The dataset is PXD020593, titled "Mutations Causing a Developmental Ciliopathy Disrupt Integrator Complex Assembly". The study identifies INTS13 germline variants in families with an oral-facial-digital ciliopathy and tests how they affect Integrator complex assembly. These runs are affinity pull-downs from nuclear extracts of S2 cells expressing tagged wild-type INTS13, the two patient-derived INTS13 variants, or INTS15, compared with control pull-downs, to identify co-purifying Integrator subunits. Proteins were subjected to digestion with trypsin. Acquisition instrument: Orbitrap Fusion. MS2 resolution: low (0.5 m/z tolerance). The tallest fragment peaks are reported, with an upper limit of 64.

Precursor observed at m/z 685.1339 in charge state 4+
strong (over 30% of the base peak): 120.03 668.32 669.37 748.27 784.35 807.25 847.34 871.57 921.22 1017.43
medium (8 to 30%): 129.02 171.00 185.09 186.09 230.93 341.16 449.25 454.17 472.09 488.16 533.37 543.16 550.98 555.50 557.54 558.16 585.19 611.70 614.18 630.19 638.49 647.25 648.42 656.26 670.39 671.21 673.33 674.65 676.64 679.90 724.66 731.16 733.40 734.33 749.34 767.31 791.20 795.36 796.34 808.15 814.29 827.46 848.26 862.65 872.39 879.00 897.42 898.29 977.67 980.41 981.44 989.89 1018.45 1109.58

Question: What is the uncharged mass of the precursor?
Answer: That works out to 2736.506 Da: (m/z − 1.00728) × 4.

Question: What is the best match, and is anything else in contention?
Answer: {"LGATELAQLVEFQDIELAKPPVLSR": "99%"}

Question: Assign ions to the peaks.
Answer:
668.32: y6
796.34: y7
980.41: y9
1109.58: y10
555.50: y10++
733.40: y13++
807.25: y14++
871.57: y15++
921.22: y16++
977.67: y17++
171.00: b2
472.09: b5
585.19: b6
656.26: b7
784.35: b8
897.42: b9
454.17: b5-H2O
767.31: b8-NH3
120.03: Imm-F

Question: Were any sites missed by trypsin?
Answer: No, none.

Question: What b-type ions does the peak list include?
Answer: b2, b5, b6, b7, b8 and b9.

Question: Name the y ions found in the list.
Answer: y6, y7, y9, y10, y13, y14, y15, y16 and y17.

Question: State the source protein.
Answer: Protein virilizer (vir, Q9W1R5, Drosophila melanogaster), residues 1509 to 1533.